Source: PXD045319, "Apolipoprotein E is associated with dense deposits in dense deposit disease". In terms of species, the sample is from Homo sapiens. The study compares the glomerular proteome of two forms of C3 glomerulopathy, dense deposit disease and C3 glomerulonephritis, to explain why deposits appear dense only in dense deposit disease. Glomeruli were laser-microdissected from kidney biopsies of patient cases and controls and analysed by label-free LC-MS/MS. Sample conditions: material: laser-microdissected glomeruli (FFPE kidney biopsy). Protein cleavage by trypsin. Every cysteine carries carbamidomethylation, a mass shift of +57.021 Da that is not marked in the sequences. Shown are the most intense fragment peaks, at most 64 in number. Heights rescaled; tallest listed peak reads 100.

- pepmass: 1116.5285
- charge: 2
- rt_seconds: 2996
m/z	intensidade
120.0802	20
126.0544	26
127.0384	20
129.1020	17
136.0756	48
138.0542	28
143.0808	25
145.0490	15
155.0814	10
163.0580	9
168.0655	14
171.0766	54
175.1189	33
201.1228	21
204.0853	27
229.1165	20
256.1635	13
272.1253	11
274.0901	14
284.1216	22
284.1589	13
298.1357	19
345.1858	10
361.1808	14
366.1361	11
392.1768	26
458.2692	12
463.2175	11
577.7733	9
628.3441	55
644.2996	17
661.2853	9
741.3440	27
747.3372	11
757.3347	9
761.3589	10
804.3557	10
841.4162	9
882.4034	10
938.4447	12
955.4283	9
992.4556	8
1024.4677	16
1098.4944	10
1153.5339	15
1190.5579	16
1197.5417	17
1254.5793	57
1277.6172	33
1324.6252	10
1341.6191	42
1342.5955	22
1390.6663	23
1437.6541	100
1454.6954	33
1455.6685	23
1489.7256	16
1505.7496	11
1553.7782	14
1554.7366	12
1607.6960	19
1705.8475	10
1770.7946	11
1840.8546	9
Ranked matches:
1) DLYAN(+0.98)TVLSGGTTM(+15.99)YPGIADR (0.25)
Measured neutral mass: 2231.042 Da
Assignments:
immonium Y 136.0756
int(PG) 155.0814
y1 175.1189
a2 201.1228
b2 229.1165
y3 361.1808
b3 392.1768
b4 463.2175
y6 628.3441
b6-H2O 661.2853
y8 938.4447
y11 1197.5417
y12 1254.5793
y13-CH4SO 1277.6172
y13 1341.6191
y14-NH3 1437.6541
y14 1454.6954
y15 1553.7782
y17-CH4SO 1705.8475
y18 1840.8546